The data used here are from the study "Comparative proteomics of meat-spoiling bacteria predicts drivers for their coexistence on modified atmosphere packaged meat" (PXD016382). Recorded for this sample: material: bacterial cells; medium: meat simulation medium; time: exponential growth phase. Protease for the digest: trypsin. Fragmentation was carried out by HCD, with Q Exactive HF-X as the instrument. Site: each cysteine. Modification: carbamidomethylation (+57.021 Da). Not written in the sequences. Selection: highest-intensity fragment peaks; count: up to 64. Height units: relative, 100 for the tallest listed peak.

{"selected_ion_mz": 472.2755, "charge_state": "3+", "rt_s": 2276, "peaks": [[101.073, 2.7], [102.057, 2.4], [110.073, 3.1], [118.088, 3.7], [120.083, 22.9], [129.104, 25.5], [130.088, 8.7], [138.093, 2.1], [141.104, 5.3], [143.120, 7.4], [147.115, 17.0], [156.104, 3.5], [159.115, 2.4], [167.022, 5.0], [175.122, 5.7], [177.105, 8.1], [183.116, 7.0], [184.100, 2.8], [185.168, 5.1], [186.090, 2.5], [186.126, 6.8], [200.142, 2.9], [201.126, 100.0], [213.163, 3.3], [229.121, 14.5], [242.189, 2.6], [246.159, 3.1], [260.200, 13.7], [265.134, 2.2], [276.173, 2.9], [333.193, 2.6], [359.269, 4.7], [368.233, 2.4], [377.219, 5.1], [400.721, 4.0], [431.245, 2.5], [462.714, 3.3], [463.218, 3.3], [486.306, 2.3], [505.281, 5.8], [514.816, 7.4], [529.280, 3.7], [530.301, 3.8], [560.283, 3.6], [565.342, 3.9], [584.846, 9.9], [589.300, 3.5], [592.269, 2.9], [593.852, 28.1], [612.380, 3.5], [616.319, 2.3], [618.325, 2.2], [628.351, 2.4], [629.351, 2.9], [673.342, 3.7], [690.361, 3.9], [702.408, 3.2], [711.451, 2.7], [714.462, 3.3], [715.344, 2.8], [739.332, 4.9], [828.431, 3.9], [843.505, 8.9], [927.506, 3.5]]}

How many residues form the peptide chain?
Peptide length = 13 residues.

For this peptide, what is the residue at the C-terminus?
Lysine [K].

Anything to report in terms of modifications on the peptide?
No.

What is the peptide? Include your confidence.
DLGTGKEQNIVIK
Reliability: 0.99
Alternative assignments: nothing close

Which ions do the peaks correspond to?
101.07 -> imm Q, 102.06 -> imm E, 129.10 -> y1-H2O, 130.09 -> y1-NH3, 147.12 -> y1, 185.17 -> int(IV-CO), 186.13 -> int(GK), 201.13 -> a2, 213.16 -> int(IV), 229.12 -> b2, 242.19 -> y2-H2O, 260.20 -> y2, 359.27 -> y3, 486.31 -> y8^2, 514.82 -> y9^2, 565.34 -> y10^2, 584.85 -> y11-H2O^2, 593.85 -> y11^2, 714.46 -> y6, 843.51 -> y7

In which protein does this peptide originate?
Chaperone protein DnaK (dnaK, A0A1D2KP24, Brochothrix thermosphacta), residues 460 to 472.

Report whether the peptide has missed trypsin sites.
Yes, 1: after K6.

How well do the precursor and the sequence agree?
By calculation the m/z is 472.2682, which means an error of +15.5 ppm.

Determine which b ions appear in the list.
b2.